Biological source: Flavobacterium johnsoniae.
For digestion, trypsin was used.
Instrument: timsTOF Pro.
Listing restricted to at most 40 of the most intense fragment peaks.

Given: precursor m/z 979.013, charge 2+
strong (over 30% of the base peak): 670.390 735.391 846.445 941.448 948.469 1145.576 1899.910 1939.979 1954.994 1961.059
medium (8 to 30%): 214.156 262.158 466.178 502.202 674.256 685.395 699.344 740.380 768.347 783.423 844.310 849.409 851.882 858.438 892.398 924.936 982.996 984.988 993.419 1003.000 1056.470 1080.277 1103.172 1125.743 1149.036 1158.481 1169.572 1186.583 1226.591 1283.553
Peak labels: y6 670.390, y15++ 858.438, b10 1186.583, b6-NH3 699.344, b8-H2O 941.448, b9-NH3 1056.470, b10-NH3 1169.572, a2 214.156
Putative peptide: QINFNVENNITPQALNK
Posterior probability: 0.60